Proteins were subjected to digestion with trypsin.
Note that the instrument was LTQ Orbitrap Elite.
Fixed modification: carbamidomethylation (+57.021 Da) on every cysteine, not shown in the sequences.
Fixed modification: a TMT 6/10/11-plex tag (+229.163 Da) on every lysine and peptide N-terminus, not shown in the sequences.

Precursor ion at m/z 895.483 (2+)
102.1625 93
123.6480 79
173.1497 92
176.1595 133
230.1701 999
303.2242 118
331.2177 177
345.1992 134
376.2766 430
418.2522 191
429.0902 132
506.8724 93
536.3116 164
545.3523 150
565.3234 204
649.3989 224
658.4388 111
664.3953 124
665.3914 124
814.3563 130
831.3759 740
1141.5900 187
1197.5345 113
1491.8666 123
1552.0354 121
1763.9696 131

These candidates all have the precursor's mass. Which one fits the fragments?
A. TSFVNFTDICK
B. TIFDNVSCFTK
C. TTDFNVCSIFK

A fits best.

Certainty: 0.99
Ions assigned:
y1 376.2766
y2 536.3116
y3 649.3989
b1 331.2177
b2 418.2522
b3 565.3234
b4 664.3953
b8 1141.5900
a1 303.2242
whole tag 230.1701